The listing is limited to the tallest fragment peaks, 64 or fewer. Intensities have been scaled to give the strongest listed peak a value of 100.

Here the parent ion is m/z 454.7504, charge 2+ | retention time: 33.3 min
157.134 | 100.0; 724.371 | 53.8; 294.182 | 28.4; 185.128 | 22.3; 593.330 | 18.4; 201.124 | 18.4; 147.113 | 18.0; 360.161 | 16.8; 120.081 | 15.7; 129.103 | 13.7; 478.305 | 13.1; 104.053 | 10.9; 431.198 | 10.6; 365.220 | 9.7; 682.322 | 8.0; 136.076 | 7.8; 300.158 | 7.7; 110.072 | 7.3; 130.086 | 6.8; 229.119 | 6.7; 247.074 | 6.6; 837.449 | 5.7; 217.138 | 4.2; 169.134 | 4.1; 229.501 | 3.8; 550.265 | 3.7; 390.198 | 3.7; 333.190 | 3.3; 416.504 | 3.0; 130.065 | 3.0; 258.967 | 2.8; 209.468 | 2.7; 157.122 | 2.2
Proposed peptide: ALMDLAFK (prob. 99%)
Theoretical neutral mass: 907.4837 Da | Precursor mass error: +2.8 ppm | Matched intensity: 87% | Backbone bonds with an ion: 7 of 7 | Precursor neutral mass: 907.486 Da | Termini: one end was not made by the enzyme | Residues the ladder does not order: none
Labelled peaks: a2 = 157.134, y6 = 724.371, y2 = 294.182, b2 = 185.128, y5 = 593.330, int. DL-CO = 201.124, y1 = 147.113, int. LMD = 360.161, imm. F = 120.081, y1-H2O = 129.103, y4 = 478.305, imm. M = 104.053, b4 = 431.198, y3 = 365.220, int. DLA = 300.158, y1-NH3 = 130.086, int. DL = 229.119, int. MD = 247.074, y7 = 837.449

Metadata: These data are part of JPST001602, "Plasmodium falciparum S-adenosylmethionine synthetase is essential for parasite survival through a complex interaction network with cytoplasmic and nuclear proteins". Sample conditions: organism: Plasmodium falciparum; strain: NF54; extract: streptavidin pull-down of biotinylated proteins; method: nanoLC-MS/MS Orbitrap Exploris 480 DDA positive mode. Digestion of the proteins employed trypsin. MS/MS fragmentation: HCD.